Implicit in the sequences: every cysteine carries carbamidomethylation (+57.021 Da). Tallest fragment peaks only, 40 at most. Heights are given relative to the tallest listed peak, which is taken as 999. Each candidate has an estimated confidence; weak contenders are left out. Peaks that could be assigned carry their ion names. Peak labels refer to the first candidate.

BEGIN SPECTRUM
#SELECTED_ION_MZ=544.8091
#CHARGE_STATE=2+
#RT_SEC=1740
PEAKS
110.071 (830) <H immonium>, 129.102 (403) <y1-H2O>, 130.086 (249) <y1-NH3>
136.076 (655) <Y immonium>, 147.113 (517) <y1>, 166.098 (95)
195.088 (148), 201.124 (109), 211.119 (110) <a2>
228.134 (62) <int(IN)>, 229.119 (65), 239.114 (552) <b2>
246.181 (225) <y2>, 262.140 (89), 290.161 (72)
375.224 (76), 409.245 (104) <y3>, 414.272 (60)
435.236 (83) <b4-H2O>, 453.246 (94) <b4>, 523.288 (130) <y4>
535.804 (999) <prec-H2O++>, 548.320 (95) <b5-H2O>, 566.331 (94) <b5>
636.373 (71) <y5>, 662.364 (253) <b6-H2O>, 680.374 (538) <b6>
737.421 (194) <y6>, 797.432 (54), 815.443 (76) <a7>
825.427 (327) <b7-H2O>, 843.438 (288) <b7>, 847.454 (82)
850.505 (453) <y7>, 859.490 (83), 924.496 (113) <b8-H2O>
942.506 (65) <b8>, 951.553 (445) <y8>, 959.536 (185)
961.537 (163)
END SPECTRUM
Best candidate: HTLTINYVK 99%
Modified residues: none | Formula: C50H81N13O14 | Calculated mass: 1087.6026 Da | Error: +1.0 ppm | Share of listed intensity explained: 86% | Cleavages seen: 8 of 8 | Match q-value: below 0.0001 | Protein's organism: Sulfurospirillum multivorans | Neutral mass: 1087.604 Da

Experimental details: The study covers Sulfurospirillum multivorans and Sulfurospirillum cavolei NBRC 109482. Protein digestion was performed with trypsin. Spectra from Orbitrap Fusion, fragmentation method HCD.